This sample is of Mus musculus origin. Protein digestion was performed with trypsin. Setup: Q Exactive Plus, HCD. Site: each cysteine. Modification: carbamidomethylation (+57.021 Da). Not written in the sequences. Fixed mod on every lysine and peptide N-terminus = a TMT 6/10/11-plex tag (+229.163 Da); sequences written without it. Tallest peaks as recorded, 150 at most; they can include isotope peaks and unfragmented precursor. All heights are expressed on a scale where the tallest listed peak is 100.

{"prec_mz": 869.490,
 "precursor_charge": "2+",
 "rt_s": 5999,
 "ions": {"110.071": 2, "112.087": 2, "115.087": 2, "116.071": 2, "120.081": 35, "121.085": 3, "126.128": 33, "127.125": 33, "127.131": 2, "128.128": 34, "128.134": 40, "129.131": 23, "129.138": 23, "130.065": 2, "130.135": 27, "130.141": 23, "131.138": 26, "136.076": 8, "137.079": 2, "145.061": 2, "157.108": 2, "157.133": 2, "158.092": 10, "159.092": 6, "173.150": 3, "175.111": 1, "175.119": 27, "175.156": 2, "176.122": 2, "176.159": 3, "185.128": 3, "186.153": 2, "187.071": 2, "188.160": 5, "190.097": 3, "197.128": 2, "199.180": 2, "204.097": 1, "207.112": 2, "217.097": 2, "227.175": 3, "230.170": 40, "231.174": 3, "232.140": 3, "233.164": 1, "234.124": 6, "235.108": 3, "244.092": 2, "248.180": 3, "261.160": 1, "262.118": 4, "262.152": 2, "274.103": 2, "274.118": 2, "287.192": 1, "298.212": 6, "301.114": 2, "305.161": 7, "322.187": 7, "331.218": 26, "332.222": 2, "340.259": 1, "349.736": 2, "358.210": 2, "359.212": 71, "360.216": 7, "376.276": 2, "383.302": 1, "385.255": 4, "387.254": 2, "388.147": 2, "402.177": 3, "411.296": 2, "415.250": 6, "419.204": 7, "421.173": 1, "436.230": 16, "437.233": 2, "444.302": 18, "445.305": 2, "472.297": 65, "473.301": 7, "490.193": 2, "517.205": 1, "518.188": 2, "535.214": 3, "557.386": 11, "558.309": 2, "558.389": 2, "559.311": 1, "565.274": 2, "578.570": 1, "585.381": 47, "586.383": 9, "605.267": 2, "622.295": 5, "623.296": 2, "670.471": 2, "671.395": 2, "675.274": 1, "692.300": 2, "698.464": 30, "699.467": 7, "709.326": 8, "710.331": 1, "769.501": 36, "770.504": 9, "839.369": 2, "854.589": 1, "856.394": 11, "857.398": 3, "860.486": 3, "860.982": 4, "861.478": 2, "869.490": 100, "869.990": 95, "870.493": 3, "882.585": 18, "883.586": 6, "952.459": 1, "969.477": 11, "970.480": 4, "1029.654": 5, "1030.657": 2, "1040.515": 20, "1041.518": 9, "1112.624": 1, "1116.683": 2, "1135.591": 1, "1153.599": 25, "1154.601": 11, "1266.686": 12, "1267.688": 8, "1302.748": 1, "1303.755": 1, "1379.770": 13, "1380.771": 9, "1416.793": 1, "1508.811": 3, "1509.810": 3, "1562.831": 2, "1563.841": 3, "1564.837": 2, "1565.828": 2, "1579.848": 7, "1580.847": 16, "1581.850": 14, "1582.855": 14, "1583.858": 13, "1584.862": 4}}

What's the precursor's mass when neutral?
Neutral mass = 2 × (m/z − 1.00728) = 1736.965 Da.

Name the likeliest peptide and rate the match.
ELILALFSGENFR
Probability: 99%
Other contenders: nothing close

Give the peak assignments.
175.12 -> y(1) | 322.19 -> y(2) | 436.23 -> y(3) | 565.27 -> y(4) | 622.30 -> y(5) | 709.33 -> y(6) | 856.39 -> y(7) | 969.48 -> y(8) | 1040.52 -> y(9) | 1153.60 -> y(10) | 1266.69 -> y(11) | 1379.77 -> y(12) | 359.21 -> b(1) | 472.30 -> b(2) | 585.38 -> b(3) | 698.46 -> b(4) | 769.50 -> b(5) | 882.59 -> b(6) | 1029.65 -> b(7) | 1116.68 -> b(8) | 1302.75 -> b(10) | 1416.79 -> b(11) | 157.11 -> y(1)-H2O | 158.09 -> y(1)-NH3 | 305.16 -> y(2)-NH3 | 419.20 -> y(3)-NH3 | 605.27 -> y(5)-NH3 | 692.30 -> y(6)-NH3 | 839.37 -> y(7)-NH3 | 952.46 -> y(8)-NH3 | 1135.59 -> y(10)-H2O | 331.22 -> a(1) | 444.30 -> a(2) | 557.39 -> a(3) | 670.47 -> a(4) | 854.59 -> a(6) | 860.49 -> prec-H2O++ | 860.98 -> prec-NH3++ | 869.49 -> prec++ | 145.06 -> internal SG | 157.13 -> internal LA-CO | 185.13 -> internal LA | 187.07 -> internal GE | 199.18 -> internal LI-CO | 207.11 -> internal FS-CO | 217.10 -> internal FS-H2O | 227.18 -> internal LI | 233.16 -> internal LF-CO | 234.12 -> internal NF-CO | 235.11 -> internal FS | 244.09 -> internal EN | 261.16 -> internal LF | 262.12 -> internal NF | 274.10 -> internal SGE | 298.21 -> internal ILA | 301.11 -> internal GEN | 340.26 -> internal LIL | 388.15 -> internal SGEN | 411.30 -> internal LILA | 421.17 -> internal FSGE | 112.09 -> imm R-NH3 | 120.08 -> imm F | 230.17 -> intact tag | 126.13 -> reporter ion | 127.13 -> reporter ion | 127.13 -> reporter ion | 128.13 -> reporter ion | 128.13 -> reporter ion | 129.13 -> reporter ion | 129.14 -> reporter ion | 130.14 -> reporter ion | 130.14 -> reporter ion | 131.14 -> reporter ion | 121.09 -> imm F M+1 | 176.12 -> y(1) M+1 | 231.17 -> intact tag M+1 | 332.22 -> a(1) M+1 | 360.22 -> b(1) M+1 | 437.23 -> y(3) M+1 | 445.31 -> a(2) M+1 | 473.30 -> b(2) M+1 | 558.39 -> a(3) M+1 | 586.38 -> b(3) M+1 | 623.30 -> y(5) M+1 | 699.47 -> b(4) M+1 | 710.33 -> y(6) M+1 | 770.50 -> b(5) M+1 | 857.40 -> y(7) M+1 | 861.48 -> prec-NH3++ M+1 | 869.99 -> prec++ M+1 | 870.49 -> prec++ M+2 | 883.59 -> b(6) M+1 | 970.48 -> y(8) M+1 | 1030.66 -> b(7) M+1 | 1041.52 -> y(9) M+1 | 1154.60 -> y(10) M+1 | 1267.69 -> y(11) M+1 | 1303.76 -> b(10) M+1 | 1380.77 -> y(12) M+1

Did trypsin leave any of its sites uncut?
None present.

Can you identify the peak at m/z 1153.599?
m/z 1153.599 is assigned as y(10), that is, the last 10 residues (LALFSGENFR), charge 1+.

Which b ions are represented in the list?
b1, b2, b3, b4, b5, b6, b7, b8, b10 and b11.